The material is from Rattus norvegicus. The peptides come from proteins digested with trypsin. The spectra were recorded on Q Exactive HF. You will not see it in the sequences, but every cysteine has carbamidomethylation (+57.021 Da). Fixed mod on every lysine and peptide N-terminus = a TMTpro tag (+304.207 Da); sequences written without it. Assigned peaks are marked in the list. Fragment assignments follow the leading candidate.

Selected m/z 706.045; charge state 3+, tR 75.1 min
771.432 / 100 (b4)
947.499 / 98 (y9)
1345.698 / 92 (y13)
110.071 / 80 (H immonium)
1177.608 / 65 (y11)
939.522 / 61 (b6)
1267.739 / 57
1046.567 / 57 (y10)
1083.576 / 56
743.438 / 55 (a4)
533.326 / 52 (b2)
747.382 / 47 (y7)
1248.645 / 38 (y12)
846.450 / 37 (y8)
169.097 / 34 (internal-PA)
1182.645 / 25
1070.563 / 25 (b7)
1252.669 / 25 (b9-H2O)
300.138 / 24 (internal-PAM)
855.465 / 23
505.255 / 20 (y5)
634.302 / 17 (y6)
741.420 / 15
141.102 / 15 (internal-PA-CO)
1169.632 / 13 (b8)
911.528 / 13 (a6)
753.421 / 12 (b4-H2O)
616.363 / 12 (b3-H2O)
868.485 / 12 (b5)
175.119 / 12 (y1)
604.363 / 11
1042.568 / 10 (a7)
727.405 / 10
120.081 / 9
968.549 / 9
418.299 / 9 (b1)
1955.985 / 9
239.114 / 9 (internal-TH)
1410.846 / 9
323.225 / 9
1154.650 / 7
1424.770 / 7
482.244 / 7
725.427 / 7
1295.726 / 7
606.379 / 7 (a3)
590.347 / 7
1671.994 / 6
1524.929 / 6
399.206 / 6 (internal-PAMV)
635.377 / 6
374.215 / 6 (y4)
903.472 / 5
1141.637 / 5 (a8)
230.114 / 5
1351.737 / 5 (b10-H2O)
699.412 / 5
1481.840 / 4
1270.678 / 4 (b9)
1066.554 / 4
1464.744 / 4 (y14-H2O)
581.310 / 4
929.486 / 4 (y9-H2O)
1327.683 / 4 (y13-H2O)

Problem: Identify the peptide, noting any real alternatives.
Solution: LDTHPAMVTVLEMGAAR (confident)

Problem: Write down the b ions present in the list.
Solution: b1, b2, b4, b5, b6, b7, b8 and b9.

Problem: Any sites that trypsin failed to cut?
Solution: No site was missed.